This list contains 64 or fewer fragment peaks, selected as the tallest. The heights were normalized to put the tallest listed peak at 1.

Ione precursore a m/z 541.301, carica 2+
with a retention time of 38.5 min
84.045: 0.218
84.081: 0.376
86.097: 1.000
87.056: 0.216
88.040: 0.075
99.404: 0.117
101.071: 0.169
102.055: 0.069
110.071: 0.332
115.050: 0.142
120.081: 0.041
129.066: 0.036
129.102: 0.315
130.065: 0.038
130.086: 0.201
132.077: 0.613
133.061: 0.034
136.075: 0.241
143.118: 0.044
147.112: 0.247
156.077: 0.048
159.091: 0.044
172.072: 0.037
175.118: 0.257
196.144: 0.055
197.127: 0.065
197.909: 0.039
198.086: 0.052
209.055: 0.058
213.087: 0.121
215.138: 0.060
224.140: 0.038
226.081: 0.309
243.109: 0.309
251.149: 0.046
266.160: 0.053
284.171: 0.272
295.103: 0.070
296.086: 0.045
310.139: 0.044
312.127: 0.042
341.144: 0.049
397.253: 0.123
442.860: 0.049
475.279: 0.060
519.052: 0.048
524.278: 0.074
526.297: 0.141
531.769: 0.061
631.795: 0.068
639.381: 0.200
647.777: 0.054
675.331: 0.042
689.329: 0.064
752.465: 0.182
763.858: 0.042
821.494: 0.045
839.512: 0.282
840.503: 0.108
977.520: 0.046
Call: NQSILELHK [45%] / NQSLLELHK [45%]
These differ only by I and L, which have the same mass.
Marked peaks, taking the likeliest candidate: 147.112 = y_1 +K; 284.171 = y_2 +H; 397.253 = y_3 +L; 526.297 = y_4 +E; 639.381 = y_5 +L; 752.465 = y_6 +I; 243.109 = b_2 +NQ; 129.102 = y_1-H2O; 130.086 = y_1-NH3; 266.160 = y_2-H2O; 475.279 = y_8-H2O^2+; 226.081 = b_2-NH3; 312.127 = b_3-H2O; 87.056 = a_1; 251.149 = internal LH; 84.045 = Imm-E-H2O; 84.081 = Imm-K-NH3; 86.097 = Imm-L/I; 101.071 = Imm-Q; 102.055 = Imm-E; 110.071 = Imm-H

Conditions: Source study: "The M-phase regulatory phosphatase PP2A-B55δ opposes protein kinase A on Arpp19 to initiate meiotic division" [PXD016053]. Source organism: Xenopus laevis. The protease here was trypsin. Source instrument: Q Exactive Plus.